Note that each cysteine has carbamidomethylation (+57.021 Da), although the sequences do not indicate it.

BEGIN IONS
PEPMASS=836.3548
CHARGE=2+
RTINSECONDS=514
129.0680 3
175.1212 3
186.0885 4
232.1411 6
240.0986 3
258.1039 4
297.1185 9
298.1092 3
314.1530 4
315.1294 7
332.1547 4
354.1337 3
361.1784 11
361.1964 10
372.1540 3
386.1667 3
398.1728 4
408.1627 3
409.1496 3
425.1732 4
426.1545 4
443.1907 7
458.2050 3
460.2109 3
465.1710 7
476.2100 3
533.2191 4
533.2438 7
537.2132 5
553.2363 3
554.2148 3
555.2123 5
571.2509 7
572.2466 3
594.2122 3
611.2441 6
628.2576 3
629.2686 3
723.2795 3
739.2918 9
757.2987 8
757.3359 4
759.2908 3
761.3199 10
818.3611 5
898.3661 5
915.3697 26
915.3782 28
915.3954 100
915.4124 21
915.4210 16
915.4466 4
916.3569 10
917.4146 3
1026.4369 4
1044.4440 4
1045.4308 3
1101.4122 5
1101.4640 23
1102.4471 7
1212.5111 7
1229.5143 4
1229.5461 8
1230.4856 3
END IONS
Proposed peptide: GAEGQQGEPGPMGDEGR
Match confidence: 99%
Other candidates: -
Monoisotopic mass: 1670.6955 Da
Precursor mass error: -0.2 ppm
Share of listed intensity explained: 56%
Bond coverage: 13 of 16
Observed mass: 1670.695 Da
Order not fixed by the main ion series: G1-A2, P11-G13
Explained peaks:
y1: 175.1212
y2: 232.1411
y3: 361.1784
y4: 476.2100
y7: 761.3199
y8: 818.3611
y9: 915.3954
y9(2+): 458.2050
y10: 1044.4440
y11: 1101.4640
y12: 1229.5143
b2: 129.0680
b3: 258.1039
b4: 315.1294
b5: 443.1907
b6: 571.2509
b7: 628.2576
b8: 757.2987
y9-17: 898.3661
y10-18: 1026.4369
y12-17: 1212.5111
b3-18: 240.0986
b4-18: 297.1185
b5-18: 425.1732
b5-17: 426.1545
b6-18: 553.2363
b6-17: 554.2148
b7-17: 611.2441
b8-18: 739.2918
int(GQ): 186.0885
int(AEGQ): 386.1667

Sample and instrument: This sample is of Taenia hydatigena origin. The study compares the proteomes of two parts of the larval cyst (Cysticercus tenuicollis) of the canine tapeworm Taenia hydatigena: the scolex (CS) and the cyst without the scolex (CWS). The cysts were collected from the mesentery of slaughtered sheep and profiled by label-free LC-MS/MS, with selected proteins validated by Western blotting. The digest was prepared with trypsin. Instrument used: TripleTOF 5600.